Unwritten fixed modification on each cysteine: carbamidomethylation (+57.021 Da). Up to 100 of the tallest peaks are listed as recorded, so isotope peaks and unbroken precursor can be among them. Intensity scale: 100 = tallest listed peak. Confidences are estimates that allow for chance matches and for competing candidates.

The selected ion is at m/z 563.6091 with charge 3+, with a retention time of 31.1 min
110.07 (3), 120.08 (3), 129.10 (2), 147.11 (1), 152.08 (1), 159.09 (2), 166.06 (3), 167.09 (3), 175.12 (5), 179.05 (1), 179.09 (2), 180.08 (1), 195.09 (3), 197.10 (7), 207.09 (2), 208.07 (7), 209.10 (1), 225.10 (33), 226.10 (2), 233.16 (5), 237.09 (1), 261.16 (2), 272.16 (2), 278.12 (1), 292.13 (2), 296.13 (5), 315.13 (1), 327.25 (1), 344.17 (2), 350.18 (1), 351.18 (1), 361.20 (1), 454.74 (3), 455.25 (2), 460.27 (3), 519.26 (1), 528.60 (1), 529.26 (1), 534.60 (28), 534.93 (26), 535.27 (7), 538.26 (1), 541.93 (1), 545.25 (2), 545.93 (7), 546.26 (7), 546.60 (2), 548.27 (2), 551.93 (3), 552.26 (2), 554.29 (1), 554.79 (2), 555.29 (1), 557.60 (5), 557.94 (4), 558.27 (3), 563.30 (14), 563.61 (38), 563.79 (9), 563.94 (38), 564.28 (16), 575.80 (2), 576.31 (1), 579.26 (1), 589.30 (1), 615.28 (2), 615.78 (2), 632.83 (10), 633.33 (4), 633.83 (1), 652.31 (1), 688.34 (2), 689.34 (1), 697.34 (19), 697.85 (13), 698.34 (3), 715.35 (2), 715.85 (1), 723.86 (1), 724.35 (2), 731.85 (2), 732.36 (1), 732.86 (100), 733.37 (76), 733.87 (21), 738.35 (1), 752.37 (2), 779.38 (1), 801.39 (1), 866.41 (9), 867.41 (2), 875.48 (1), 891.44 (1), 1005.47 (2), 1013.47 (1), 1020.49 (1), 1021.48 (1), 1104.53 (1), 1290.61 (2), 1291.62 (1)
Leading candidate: SHAENLERYEVWR
Est. probability: 99%
Lower-ranked matches: none in contention
PTMs: none | Formula: C74H109N23O23 | Precursor error: -0.7 ppm | Share of listed intensity explained: 80% | Bonds covered: 12 of 12 | Neutral mass: 1687.805 Da | Order not fixed by the main ion series: none
Peak assignments: 110.07 [imm H] | 159.09 [imm W] | 175.12 [y1] | 197.10 [a2] | 207.09 [b2-H2O] | 209.10 [HA internal] | 225.10 [b2] | 226.10 [b2 isotope] | 278.12 [b3-H2O] | 296.13 [b3] | 315.13 [AEN internal] | 344.17 [y2-NH3] | 361.20 [y2] | 454.74 [y6²⁺] | 455.25 [y6²⁺ isotope] | 460.27 [y3] | 519.26 [y7²⁺] | 534.60 [y12³⁺] | 534.93 [y12³⁺ isotope] | 535.27 [y12³⁺ 2nd isotope] | 557.60 [p-H2O³⁺] | 557.94 [p-H2O³⁺ isotope] | 558.27 [p-H2O³⁺ 2nd isotope] | 563.61 [p³⁺] | 563.94 [p³⁺ isotope] | 564.28 [p³⁺ 2nd isotope] | 575.80 [y8²⁺] | 576.31 [y8²⁺ isotope] | 589.30 [y4] | 615.28 [b10²⁺] | 615.78 [b10²⁺ isotope] | 632.83 [y9²⁺] | 633.33 [y9²⁺ isotope] | 633.83 [y9²⁺ 2nd isotope] | 652.31 [b6] | 688.34 [y10-H2O²⁺] | 697.34 [y10²⁺] | 697.85 [y10²⁺ isotope] | 698.34 [y10²⁺ 2nd isotope] | 723.86 [y11-H2O²⁺] | 724.35 [y11-NH3²⁺] | 732.86 [y11²⁺] | 733.37 [y11²⁺ isotope] | 733.87 [y11²⁺ 2nd isotope] | 752.37 [y5] | 801.39 [y12²⁺] | 891.44 [y6-NH3] | 1020.49 [y7-NH3]

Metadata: Sample conditions: run type: standard. Fragmentation by HCD. Sample: chemically synthesised peptides.